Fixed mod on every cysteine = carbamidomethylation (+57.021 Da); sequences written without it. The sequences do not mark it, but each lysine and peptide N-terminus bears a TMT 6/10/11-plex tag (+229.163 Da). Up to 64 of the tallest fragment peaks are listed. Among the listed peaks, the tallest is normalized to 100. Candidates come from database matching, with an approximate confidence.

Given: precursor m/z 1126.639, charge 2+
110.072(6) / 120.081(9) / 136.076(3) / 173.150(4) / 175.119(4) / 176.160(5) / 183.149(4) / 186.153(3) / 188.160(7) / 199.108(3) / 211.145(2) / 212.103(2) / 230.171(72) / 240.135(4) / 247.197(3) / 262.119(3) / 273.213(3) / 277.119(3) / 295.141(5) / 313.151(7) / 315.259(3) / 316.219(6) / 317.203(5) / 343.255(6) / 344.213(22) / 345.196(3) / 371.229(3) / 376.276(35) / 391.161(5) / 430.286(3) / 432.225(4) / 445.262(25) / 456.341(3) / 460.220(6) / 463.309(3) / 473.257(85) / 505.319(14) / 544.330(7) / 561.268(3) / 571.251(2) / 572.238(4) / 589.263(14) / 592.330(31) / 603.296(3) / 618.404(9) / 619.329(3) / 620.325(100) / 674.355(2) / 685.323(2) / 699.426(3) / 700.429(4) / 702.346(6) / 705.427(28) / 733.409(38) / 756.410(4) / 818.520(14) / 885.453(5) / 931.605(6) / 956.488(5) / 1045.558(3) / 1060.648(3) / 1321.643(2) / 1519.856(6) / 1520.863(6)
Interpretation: NEFIPTNFEILSLEK [firm]
Chemical formula: C99[13C]8H168N20[15N]2O30
Monoisotopic mass: 2251.2506 Da
Matched intensity: 78%
Protein match: Insulin-degrading enzyme (Ide, Q9JHR7)
Species: Mus musculus
Precursor neutral mass: 2251.263 Da
Residues the ladder does not order: P5-N7, L11-S12
Fragment annotation:
  620.325 b3
  473.257 b2
  230.171 tag ion
  733.409 b4
  376.276 y1
  592.330 a3
  445.262 a2
  344.213 b1
  505.319 y2
  589.263 int(PTNFE)
  818.520 y5
  120.081 F immonium
  618.404 y3
  313.151 int(PTN)
  931.605 y6
  1520.863 y11 isotope
  702.346 int(PTNFEI)
  316.219 a1
  1519.856 y11
  460.220 int(PTNF)
  295.141 int(PTN-H2O)
  391.161 int(NFE)
  183.149 int(IP-CO)
  262.119 int(NF)
  603.296 b3-NH3
  277.119 int(EF)
  1060.648 y7
  1045.558 b7
  199.108 int(PT)
  211.145 int(IP)

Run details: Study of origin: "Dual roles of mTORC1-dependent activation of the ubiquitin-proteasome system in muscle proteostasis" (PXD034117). Species sampled: Mus musculus. Experimental condition: material: skeletal muscle. Protein digestion was performed with trypsin. Data acquired on Q Exactive HF.